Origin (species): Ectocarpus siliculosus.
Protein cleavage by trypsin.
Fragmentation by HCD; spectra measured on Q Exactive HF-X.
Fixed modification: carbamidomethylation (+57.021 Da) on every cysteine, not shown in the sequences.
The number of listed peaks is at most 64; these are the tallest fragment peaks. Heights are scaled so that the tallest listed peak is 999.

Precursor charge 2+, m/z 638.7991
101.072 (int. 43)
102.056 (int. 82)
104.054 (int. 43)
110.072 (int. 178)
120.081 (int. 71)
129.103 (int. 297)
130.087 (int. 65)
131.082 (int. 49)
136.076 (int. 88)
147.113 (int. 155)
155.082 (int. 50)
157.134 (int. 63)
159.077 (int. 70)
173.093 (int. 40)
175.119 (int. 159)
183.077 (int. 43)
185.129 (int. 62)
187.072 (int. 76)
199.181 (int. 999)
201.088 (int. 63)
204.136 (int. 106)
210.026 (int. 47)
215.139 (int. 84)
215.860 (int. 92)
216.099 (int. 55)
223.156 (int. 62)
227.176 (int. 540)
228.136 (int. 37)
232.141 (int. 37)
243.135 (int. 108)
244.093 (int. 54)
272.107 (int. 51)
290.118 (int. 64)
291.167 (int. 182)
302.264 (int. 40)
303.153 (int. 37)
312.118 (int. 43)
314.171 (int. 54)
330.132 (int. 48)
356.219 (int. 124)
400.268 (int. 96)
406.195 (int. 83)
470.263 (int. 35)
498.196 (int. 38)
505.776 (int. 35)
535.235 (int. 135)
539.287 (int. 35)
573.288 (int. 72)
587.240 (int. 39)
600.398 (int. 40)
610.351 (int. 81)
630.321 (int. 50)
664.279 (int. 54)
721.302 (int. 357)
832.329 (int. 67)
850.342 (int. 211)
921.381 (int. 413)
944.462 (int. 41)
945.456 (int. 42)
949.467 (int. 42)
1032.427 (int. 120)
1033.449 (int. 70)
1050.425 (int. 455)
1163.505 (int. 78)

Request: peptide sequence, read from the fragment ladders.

The precursor ion at m/z 638.7991 carries charge 2+, so its neutral mass is 1275.584 Da.

y series, read from the C-terminus, starting from water plus a proton (19.018):
y1 147.113: +128.095 = K
y2 204.136: +57.023 = G
y3 291.167: +87.031 = S
y4 406.195: +115.028 = D
y5 535.235: +129.040 = E
y6 664.279: +129.044 = E
y7 721.302: +57.023 = G
y8 850.342: +129.040 = E
y9 921.381: +71.039 = A
y10 1050.425: +129.044 = E
y11 1163.505: +113.080 = L/I
The gap from the last y ion to the whole peptide (MH+) is 113.09, which corresponds to L/I

b series (read from the N-terminus; start 1.007, a proton):
b2 227.176: +226.169 = perhaps L/I + L/I
b3 356.219: +129.043 = E

Result: LLEAEGEEDSGK, 1275.583 Da (calculated). These steps cannot tell L from I.

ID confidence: confident
Annotation: 102.056 -> imm E, 129.103 -> y1-H2O, 130.087 -> y1-NH3, 147.113 -> y1, 159.077 -> internal-EG-CO, 173.093 -> internal-EA-CO, 183.077 -> internal-EA-H2O, 187.072 -> internal-EG, 199.181 -> a2, 201.088 -> internal-EA, 204.136 -> y2, 215.139 -> internal-LE-CO, 227.176 -> b2, 243.135 -> internal-LE, 291.167 -> y3, 312.118 -> internal-EAE-H2O, 314.171 -> internal-LEA, 330.132 -> internal-EAE, 356.219 -> b3, 406.195 -> y4, 535.235 -> y5, 664.279 -> y6, 721.302 -> y7, 832.329 -> y8-H2O, 850.342 -> y8, 921.381 -> y9, 1050.425 -> y10, 1163.505 -> y11